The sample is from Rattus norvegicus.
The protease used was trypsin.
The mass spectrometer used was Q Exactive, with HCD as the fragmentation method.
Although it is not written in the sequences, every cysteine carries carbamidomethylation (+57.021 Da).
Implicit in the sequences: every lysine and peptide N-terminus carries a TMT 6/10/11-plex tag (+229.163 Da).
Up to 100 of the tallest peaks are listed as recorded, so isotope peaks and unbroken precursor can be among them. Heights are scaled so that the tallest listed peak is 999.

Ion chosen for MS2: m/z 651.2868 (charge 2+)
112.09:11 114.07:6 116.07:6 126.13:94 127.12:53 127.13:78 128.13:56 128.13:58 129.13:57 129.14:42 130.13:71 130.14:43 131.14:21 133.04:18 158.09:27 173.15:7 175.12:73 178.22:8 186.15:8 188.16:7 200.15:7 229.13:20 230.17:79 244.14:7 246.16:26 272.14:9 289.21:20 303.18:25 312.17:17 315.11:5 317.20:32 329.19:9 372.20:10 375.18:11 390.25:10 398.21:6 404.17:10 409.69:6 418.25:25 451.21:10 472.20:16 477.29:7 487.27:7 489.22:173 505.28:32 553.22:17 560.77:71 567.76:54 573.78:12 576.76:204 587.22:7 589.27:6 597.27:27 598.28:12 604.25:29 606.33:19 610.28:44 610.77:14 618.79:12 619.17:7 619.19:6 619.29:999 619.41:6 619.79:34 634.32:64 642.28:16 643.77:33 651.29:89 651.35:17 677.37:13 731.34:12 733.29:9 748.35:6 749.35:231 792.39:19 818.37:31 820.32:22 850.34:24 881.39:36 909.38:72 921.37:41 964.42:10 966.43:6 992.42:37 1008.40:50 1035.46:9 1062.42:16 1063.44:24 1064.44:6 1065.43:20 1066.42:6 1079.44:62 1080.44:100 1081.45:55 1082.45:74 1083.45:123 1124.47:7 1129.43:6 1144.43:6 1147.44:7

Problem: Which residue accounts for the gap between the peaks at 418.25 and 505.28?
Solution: A residue mass of 87.03, that of serine (S), matches the observed gap of 87.03.

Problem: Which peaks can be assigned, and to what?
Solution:
112.09 → imm R-NH3
126.13 → reporter
127.12 → reporter
127.13 → reporter
128.13 → reporter
128.13 → reporter
129.13 → reporter
129.14 → reporter
130.13 → reporter
130.14 → reporter
131.14 → reporter
133.04 → imm C(cam)
158.09 → y1-NH3
175.12 → y1
229.13 → y2-NH3
230.17 → tag ion
246.16 → y2
289.21 → a1
317.20 → b1
329.19 → y3-CH4SO
375.18 → y3-H2O
390.25 → a2
418.25 → b2
477.29 → a3
487.27 → b3-H2O
489.22 → y4-CH4SO
505.28 → b3
553.22 → y4
604.25 → y5-CH4SO
606.33 → a4
619.29 → parent-CH4SO++
619.79 → parent-CH4SO++ M+1
634.32 → b4
642.28 → parent-H2O++
651.29 → parent++
731.34 → b5-H2O
733.29 → y6-CH4SO
749.35 → b5
820.32 → y7-CH4SO
881.39 → a6
909.38 → b6
921.37 → y8-CH4SO
992.42 → b7-CH4SO

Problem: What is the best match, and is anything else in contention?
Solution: STSEDCM[Oxidation]AR - 99%

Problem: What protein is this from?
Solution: Vitamin D-binding protein (Gc, P04276), residues 268 to 276.

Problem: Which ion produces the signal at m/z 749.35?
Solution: Ion: b5. m/z: 749.35. Corresponds to the first 5 residues (STSED), charge 1+.

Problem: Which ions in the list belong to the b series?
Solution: b1, b2, b3, b4, b5 and b6.